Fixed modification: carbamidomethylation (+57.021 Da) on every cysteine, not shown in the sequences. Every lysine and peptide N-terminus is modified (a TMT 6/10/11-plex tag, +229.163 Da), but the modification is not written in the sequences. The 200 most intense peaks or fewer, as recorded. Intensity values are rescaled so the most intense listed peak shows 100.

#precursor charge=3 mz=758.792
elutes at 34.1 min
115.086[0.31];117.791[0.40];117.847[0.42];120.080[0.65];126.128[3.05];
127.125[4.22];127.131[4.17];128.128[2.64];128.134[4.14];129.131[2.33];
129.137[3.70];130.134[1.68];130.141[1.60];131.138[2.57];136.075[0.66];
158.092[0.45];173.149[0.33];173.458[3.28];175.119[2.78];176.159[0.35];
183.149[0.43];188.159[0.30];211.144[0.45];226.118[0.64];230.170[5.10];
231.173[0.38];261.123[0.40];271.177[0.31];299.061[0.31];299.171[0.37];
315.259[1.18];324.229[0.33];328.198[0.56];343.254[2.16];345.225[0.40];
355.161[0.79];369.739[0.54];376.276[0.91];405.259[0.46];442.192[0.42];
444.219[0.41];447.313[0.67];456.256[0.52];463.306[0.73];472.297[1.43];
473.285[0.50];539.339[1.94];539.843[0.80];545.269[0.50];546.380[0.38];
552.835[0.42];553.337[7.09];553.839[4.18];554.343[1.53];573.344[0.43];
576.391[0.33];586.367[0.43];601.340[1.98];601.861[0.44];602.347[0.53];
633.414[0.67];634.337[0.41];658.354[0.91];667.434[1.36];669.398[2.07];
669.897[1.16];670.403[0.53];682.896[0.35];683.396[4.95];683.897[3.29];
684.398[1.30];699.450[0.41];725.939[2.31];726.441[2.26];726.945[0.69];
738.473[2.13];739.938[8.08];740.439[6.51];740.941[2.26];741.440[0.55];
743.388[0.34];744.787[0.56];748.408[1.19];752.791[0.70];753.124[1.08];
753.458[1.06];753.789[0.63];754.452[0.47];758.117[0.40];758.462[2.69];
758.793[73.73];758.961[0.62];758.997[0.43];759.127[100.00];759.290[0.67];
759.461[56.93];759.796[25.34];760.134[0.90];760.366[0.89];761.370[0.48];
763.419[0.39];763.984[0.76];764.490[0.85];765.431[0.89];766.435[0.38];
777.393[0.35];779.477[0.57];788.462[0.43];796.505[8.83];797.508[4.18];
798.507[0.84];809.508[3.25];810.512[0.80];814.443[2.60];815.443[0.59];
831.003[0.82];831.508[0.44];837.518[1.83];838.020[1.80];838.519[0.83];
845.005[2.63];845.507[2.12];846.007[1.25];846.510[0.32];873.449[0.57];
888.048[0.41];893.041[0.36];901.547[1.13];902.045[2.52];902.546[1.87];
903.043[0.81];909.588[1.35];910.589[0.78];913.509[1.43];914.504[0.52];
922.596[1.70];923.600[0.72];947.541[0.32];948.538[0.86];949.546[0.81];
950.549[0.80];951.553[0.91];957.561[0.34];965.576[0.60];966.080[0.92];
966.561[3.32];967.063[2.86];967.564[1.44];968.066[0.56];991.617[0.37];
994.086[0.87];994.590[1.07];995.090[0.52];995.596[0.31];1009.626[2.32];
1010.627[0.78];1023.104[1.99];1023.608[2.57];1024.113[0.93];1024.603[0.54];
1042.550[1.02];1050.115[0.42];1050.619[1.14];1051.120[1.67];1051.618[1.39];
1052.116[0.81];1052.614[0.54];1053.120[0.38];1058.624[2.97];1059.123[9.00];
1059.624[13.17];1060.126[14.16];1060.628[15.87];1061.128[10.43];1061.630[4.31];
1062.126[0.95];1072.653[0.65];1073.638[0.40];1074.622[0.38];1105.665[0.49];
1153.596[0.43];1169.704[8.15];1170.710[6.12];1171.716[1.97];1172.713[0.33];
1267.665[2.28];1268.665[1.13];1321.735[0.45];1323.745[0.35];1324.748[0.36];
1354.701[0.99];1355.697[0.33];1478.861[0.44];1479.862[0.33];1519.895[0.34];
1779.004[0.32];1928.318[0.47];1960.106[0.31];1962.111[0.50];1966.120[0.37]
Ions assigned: F immonium 120.080; tag reporter 126.128; tag reporter 127.125; tag reporter 127.131; tag reporter 128.128; tag reporter 128.134; tag reporter 129.131; tag reporter 129.137; tag reporter 130.134; tag reporter 130.141; tag reporter 131.138; Y immonium 136.075; y1-NH3+ 158.092; y1+ 175.119; internal IP-CO 183.149; internal IP 211.144; tag ion 230.170; tag ion isotope 231.173; internal PY 261.123; y2-NH3+ 271.177; internal IQG 299.171; a1+ 315.259; internal IPL 324.229; y3-NH3+ 328.198; b1+ 343.254; y3+ 345.225; y4-NH3+ 456.256; b2+ 472.297; y4+ 473.285; b5++ 553.337; b5++ isotope 553.839; b5++ 2nd isotope 554.343; a3+ 573.344; y5+ 586.367; b3+ 601.340; b6++ 601.861; b3+ isotope 602.347; b7++ 683.396; b7++ isotope 683.897; b7++ 2nd isotope 684.398; y6+ 699.450; b8++ 739.938; b8++ isotope 740.439; b8++ 2nd isotope 740.941; b8++ 3rd isotope 741.440; b4+ 748.408; precursor-H2O+++ 752.791; precursor-NH3+++ 753.124; precursor-NH3+++ isotope 753.458; precursor-NH3+++ 2nd isotope 753.789; precursor+++ 758.793; precursor+++ isotope 759.127; precursor+++ 2nd isotope 759.461; precursor+++ 3rd isotope 759.796; internal EEFK 763.419; y11++ 763.984; y11++ isotope 764.490; y7-NH3+ 779.477; b9++ 788.462; y7+ 796.505; y7+ isotope 797.508; y7+ 2nd isotope 798.507; y12++ 837.518; y12++ isotope 838.020; y12++ 2nd isotope 838.519; b10++ 845.005; b10++ isotope 845.507; b10++ 2nd isotope 846.007; b10++ 3rd isotope 846.510; b11-NH3++ 893.041; b11++ 901.547; y13++ 902.045; y13++ isotope 902.546; y13++ 2nd isotope 903.043; y8+ 909.588; y8+ isotope 910.589; y14-H2O++ 957.561; b12++ 965.576; b12++ isotope 966.080; y14++ 966.561; y14++ isotope 967.063; y14++ 2nd isotope 967.564; y14++ 3rd isotope 968.066; b13++ 994.086; b13++ isotope 994.590; b13++ 2nd isotope 995.090; b13++ 3rd isotope 995.596; y9+ 1072.653; b5+ 1105.665; y10+ 1169.704; y10+ isotope 1170.710; y10+ 2nd isotope 1171.716; y10+ 3rd isotope 1172.713; b8+ 1478.861; b8+ isotope 1479.862
What it could be:
1) IEEFKPYIPLIQGLR [99%]
Elemental formula: C103[13C]8H178N22[15N]2O26
Bonds covered: 14 of 14
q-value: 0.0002
Protein's organism: Homo sapiens

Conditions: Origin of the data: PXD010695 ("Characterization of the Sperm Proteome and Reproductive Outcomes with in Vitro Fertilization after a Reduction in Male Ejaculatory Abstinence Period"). Organism of origin: Homo sapiens. Recorded for this sample: material: sperm from semen; clinical group: normal. The digest was prepared with trypsin. Instrument used: Orbitrap Fusion. Fragmentation used: HCD.